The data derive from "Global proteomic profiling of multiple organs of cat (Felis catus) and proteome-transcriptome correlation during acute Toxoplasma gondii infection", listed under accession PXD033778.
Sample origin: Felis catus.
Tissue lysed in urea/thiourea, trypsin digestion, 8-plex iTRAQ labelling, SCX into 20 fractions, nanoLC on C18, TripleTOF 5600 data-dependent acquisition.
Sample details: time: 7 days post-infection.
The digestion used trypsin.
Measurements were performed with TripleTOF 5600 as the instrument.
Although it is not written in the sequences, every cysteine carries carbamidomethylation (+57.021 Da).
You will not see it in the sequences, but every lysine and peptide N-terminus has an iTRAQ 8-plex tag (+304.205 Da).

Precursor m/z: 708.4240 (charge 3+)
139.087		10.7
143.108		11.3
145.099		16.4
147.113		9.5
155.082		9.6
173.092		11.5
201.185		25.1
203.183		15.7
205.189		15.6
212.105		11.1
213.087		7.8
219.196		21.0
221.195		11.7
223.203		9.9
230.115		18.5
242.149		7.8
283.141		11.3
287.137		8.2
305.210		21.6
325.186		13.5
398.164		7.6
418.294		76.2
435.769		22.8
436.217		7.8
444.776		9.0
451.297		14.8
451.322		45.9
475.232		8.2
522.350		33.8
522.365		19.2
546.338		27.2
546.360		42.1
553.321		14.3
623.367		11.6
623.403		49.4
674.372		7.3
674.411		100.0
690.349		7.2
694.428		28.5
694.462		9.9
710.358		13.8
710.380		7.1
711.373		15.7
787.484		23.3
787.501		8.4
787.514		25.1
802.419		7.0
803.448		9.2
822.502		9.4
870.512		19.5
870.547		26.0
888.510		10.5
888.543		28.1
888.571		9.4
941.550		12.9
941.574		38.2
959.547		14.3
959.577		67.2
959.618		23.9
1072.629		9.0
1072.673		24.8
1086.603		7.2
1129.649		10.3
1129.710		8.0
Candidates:
1. IQQLTALGATQATAK | confident, 99%
Modifications: only the fixed ones
Molecular formula: C79[13C]14H163N25[15N]2O28
Theoretical neutral mass: 2122.2571 Da
Backbone bonds with an ion: 13 of 14
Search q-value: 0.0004
Organism: Felis catus
Observed mass: 2122.250 Da
Explained peaks:
ion	m/z
int(TA-H2O)	155.08
int(TA)	173.09
int(TQ-H2O)	212.11
int(TQ)	230.12
int(QL)	242.15
b1	418.29
y1	451.32
y2	522.35
b2	546.36
y3	623.40
b3	674.41
y4	694.43
b4	787.50
y5	822.50
b5-H2O	870.55
b5	888.54
b6-H2O	941.57
b6	959.58
b7	1072.67
b8	1129.71